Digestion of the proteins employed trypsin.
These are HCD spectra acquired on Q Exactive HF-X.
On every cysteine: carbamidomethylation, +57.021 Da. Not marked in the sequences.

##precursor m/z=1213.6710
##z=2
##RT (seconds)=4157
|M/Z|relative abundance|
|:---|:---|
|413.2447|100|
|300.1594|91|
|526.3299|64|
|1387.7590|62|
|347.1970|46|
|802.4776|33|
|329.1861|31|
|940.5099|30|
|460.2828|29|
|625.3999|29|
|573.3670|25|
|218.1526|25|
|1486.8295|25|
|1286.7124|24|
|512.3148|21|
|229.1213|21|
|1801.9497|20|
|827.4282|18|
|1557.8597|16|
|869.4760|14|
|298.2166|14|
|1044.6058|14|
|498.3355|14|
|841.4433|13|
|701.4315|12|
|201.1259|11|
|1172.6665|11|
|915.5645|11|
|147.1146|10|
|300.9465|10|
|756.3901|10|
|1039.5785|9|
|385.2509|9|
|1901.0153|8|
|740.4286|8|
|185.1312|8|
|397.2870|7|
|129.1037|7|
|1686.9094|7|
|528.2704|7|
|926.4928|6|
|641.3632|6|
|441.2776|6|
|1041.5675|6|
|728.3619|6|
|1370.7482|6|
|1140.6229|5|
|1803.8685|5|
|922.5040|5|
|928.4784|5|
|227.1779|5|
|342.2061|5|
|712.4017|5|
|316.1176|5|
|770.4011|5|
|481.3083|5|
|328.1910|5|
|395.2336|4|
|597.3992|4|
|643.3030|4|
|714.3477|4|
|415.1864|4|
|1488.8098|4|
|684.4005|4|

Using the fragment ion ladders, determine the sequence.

For the precursor at m/z 1213.6710 in charge state 2+, the neutral mass is 2425.327 Da.

The y ions, taken from the C-terminus, build up from water plus a proton (19.018):
y1 147.1146: +128.0968 = K
y2 218.1526: +71.0380 = A
y3 347.1970: +129.0444 = E
y4 460.2828: +113.0858 = L/I
y5 573.3670: +113.0842 = L/I
y6 701.4315: +128.0645 = Q
y7 802.4776: +101.0461 = T
y8 915.5645: +113.0869 = L/I
y9 1044.6058: +129.0413 = E
y10 1172.6665: +128.0607 = Q
y11 1286.7124: +114.0459 = N
y12 1387.7590: +101.0466 = T
y13 1486.8295: +99.0705 = V
y14 1557.8597: +71.0302 = A
y15 1686.9094: +129.0497 = E
y16 1801.9497: +115.0403 = D
y17 1901.0153: +99.0656 = V
Interval from the last y ion to the full peptide (MH+): 525.32 = a stretch of undetermined residues

b-ion series, N-terminus onward, starting at 1.007 (a proton):
b2 229.1213: +228.1140 = maybe D + L/I, or E + V; order not shown
b3 300.1594: +71.0381 = A
b4 413.2447: +113.0853 = L/I
b5 526.3299: +113.0852 = L/I
b6 625.3999: +99.0700 = V
b7 740.4286: +115.0287 = D
b8 869.4760: +129.0474 = E
b9 940.5099: +71.0339 = A
b10 1039.5785: +99.0686 = V
b11 1140.6229: +101.0444 = T

These steps get as far as [228.1140 Da]ALLVDEAVTNQELTQLLEAK, leaving the gaps open. Read L as L or I.

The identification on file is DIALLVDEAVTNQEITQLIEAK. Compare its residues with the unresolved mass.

DI weighs 228.111, for the gap of 228.1140.
Peptide mass: 2425.295 Da (calculated).

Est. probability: 0.99
Assigned peaks:
147.1146 y1
218.1526 y2
347.1970 y3
460.2828 y4
573.3670 y5
701.4315 y6
802.4776 y7
915.5645 y8
1044.6058 y9
1172.6665 y10
1286.7124 y11
1387.7590 y12
1486.8295 y13
1557.8597 y14
1686.9094 y15
1801.9497 y16
1901.0153 y17
229.1213 b2
300.1594 b3
413.2447 b4
526.3299 b5
625.3999 b6
740.4286 b7
869.4760 b8
940.5099 b9
1039.5785 b10
1140.6229 b11
129.1037 y1-H2O
329.1861 y3-H2O
684.4005 y6-NH3
395.2336 b4-H2O
922.5040 b9-H2O
201.1259 a2
385.2509 a4
498.3355 a5
185.1312 internal-IA
227.1779 internal-LL
298.2166 internal-IAL
316.1176 internal-DEA
328.1910 internal-LVD
397.2870 internal-ALLV
415.1864 internal-VDEA
441.2776 internal-LLVD